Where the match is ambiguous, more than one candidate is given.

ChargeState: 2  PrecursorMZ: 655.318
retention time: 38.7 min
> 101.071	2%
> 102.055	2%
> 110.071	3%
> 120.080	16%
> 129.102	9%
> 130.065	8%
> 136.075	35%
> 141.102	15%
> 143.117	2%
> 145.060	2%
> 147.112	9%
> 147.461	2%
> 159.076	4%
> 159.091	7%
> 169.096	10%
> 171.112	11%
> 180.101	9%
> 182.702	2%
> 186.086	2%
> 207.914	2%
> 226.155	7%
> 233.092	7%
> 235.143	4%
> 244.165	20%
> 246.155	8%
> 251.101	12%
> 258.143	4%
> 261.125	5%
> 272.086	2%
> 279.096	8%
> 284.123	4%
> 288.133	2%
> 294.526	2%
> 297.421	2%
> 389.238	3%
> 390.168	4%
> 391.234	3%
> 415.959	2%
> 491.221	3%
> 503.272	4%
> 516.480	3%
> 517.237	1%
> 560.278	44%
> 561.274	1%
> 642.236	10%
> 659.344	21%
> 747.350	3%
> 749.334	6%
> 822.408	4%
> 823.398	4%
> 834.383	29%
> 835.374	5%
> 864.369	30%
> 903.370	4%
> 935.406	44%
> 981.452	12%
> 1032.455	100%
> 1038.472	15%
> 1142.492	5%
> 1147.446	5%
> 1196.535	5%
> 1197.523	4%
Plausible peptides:
  IGTGFSDENLEK 99%
Elemental formula: C56H88N14O22 | Share of listed intensity explained: 23% | Order taken from the database: D7-N9, L10-E11
Labelled peaks:
147.112	y1
389.238	y3
747.350	y6
834.383	y7
981.452	y8
1038.472	y9
1196.535	y11
171.112	b2
129.102	y1-H2O
258.143	y2-H2O
143.117	a2
244.165	a3
102.055	Imm-E
120.080	Imm-F
Probable second peptide in the scan: YDPADENDFPK (2+), giving b2 279.096, y3 391.234, y7 864.369, y8 935.406, y9 1032.455

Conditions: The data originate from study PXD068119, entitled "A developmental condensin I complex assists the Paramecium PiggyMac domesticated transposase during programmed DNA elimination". The sample comes from Paramecium tetraurelia. The proteins underwent trypsin digestion. Acquired on timsTOF Pro 2.